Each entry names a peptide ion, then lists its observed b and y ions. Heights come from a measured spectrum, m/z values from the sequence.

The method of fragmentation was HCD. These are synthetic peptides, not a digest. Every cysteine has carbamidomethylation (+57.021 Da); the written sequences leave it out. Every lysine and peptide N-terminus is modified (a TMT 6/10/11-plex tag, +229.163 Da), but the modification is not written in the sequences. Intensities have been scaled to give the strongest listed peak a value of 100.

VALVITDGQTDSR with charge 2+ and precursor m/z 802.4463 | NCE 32
175.119|8 y_1
262.151|100 y_2
329.239|44 b_1
377.178|2 y_3
400.276|38 b_2
478.226|2 y_4
513.360|46 b_3
612.428|47 b_4
663.306|79 y_6
725.512|26 b_5
778.333|5 y_7
826.560|8 b_6
879.380|14 y_8
941.587|36 b_7
992.464|23 y_9
998.608|4 b_8
1091.533|20 y_10
1126.667|4 b_9
1204.617|15 y_11
1227.715|1 b_10
1275.654|33 y_12
1342.742|22 b_11
1429.774|3 b_12

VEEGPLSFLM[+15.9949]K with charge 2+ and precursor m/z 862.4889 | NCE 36
329.239|64 b_1
376.276|100 y_1
458.281|64 b_2
523.311|13 y_2
587.324|77 b_3
636.395|13 y_3
644.345|43 b_4
741.398|9 b_5
854.482|51 b_6
870.496|9 y_5
941.514|32 b_7
1080.632|6 y_7
1088.583|32 b_8
1137.654|15 y_8
1201.667|34 b_9
1266.697|6 y_9
1395.739|9 y_10

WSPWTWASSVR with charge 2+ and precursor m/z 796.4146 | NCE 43
175.119|100 y_1
274.187|17 y_2
361.219|22 y_3
416.250|87 b_1
448.251|13 y_4
503.282|69 b_2
519.289|14 y_5
600.334|3 b_3
705.368|14 y_6
786.414|18 b_4
806.416|10 y_7
887.461|21 b_5
992.495|6 y_8
1073.541|5 b_6
1089.548|22 y_9
1144.578|2 b_7
1176.580|15 y_10
1231.610|1 b_8

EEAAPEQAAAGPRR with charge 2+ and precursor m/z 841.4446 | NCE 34
175.119|100 y_1
331.220|4 y_2
359.213|15 b_1
485.294|4 y_4
488.255|25 b_2
526.783|6 y_10 2+
559.292|17 b_3
562.302|4 y_11 2+
597.821|14 y_12 2+
630.330|42 b_4
662.342|26 y_13 2+
754.389|43 b_13 2+
826.464|12 y_8
856.425|14 b_6
984.484|6 b_7
1052.560|15 y_10
1126.558|6 b_9
1194.634|10 y_12
1197.595|4 b_10
1507.770|18 b_13

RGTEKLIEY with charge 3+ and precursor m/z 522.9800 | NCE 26
182.081|36 y_1
311.124|14 y_2
337.195|25 b_4 2+
515.824|14 b_5 2+
572.366|46 b_6 2+
628.908|100 b_7 2+
693.429|86 b_8 2+
894.550|18 y_5

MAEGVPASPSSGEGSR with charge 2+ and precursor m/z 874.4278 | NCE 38
175.119|22 y_1
262.151|3 y_2
319.172|40 y_3
361.211|57 b_1
432.248|35 b_2
448.215|2 y_4
505.237|6 y_5
561.290|43 b_3
592.269|6 y_6
618.312|100 b_4
679.301|2 y_7
717.380|79 b_5
776.353|19 y_8
814.433|3 b_6
863.385|9 y_9
885.470|10 b_7
934.422|5 y_10
972.502|10 b_8
1031.475|78 y_11
1130.544|5 y_12
1187.565|21 y_13
1316.608|8 y_14
1387.645|14 y_15
1429.683|1 b_13

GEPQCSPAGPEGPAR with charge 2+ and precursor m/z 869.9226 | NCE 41
175.119|34 y_1
246.156|2 y_2
287.192|48 b_1
343.209|11 y_3
400.230|95 y_4
416.234|100 b_2
513.287|10 b_3
529.273|2 y_5
626.326|13 y_6
641.346|19 b_4
662.309|1 y_13 2+
683.347|18 y_7
754.384|8 y_8
801.376|18 b_5
851.437|42 y_9
888.408|22 b_6
938.469|21 y_10
985.461|1 b_7
1056.498|11 b_8
1098.500|18 y_11
1113.520|11 b_9
1226.558|6 y_12
1323.611|52 y_13
1339.615|3 b_11
1396.636|2 b_12
1452.654|2 y_14

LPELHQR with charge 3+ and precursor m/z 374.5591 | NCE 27
175.119|13 y_1
220.622|69 y_3 2+
277.164|42 y_4 2+
303.178|52 y_2
343.254|81 b_1
390.212|12 y_6 2+
410.250|3 b_5 2+
440.236|79 y_3
474.279|2 b_6 2+
553.320|21 y_4
569.350|100 b_3
682.434|23 b_4
779.416|4 y_6

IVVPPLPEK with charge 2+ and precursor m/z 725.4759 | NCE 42
343.254|77 b_1
376.276|26 y_1
442.323|100 b_2
455.284|8 y_6 2+
505.318|4 y_2
541.391|38 b_3
602.371|83 y_3
638.444|1 b_4
715.455|9 y_4
812.508|16 y_5
909.561|40 y_6
1008.629|2 y_7

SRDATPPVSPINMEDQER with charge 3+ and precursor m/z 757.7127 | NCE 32
175.119|24 y_1
237.155|1 b_2 2+
294.669|23 b_3 2+
304.162|4 y_2
330.187|5 b_4 2+
380.711|24 b_5 2+
429.238|19 b_6 2+
432.220|50 y_3
461.190|1 y_7 2+
473.303|2 b_2
477.764|82 b_7 2+
527.298|76 b_8 2+
547.247|18 y_4
566.259|41 y_9 2+
570.814|100 b_9 2+
588.330|11 b_3
609.775|15 y_10 2+
619.341|18 b_10 2+
659.367|4 b_4
675.883|26 b_11 2+
676.290|18 y_5
707.835|3 y_12 2+
732.904|26 b_12 2+
756.362|43 y_13 2+
760.415|28 b_5
798.424|6 b_13 2+
807.330|28 y_6
862.946|10 b_14 2+
920.459|25 b_15 2+
921.373|84 y_7
984.488|5 b_16 2+
1034.457|30 y_8
1049.010|11 b_17 2+
1053.589|25 b_8
1131.510|91 y_9
1140.621|35 b_9
1218.542|57 y_10
1317.610|13 y_11
1414.663|18 y_12
1511.716|7 y_13
1683.801|4 y_15

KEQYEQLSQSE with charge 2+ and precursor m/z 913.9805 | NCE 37
148.060|7 y_1
235.092|8 y_2
363.151|2 y_3
568.821|60 b_5 2+
587.428|10 b_1
632.851|100 b_6 2+
689.393|24 b_7 2+
716.471|7 b_2
732.909|13 b_8 2+
796.938|4 b_9 2+
844.529|8 b_3
1007.593|5 b_4
1136.635|13 b_5
1264.694|11 b_6
1377.778|2 b_7

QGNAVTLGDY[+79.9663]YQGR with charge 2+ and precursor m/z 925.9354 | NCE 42
175.119|62 y_1
232.140|48 y_2
358.229|74 b_1
360.199|19 y_3
415.250|35 b_2
523.262|13 y_4
529.293|76 b_3
600.330|100 b_4
699.399|61 b_5
766.292|55 y_5
800.446|35 b_6
881.319|5 y_6
913.530|9 b_7
938.340|21 y_7
970.552|10 b_8
1051.424|6 y_8
1085.579|21 b_9
1152.472|13 y_9
1251.541|4 y_10

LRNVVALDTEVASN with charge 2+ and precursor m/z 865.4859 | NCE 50
133.061|60 y_1
220.093|21 y_2
343.254|28 b_1
498.332|17 b_7 2+
499.355|18 b_2
555.845|100 b_8 2+
606.369|5 b_9 2+
613.398|15 b_3
712.467|19 b_4
811.535|20 b_5
882.572|29 b_6
995.656|4 b_7
1110.683|31 b_8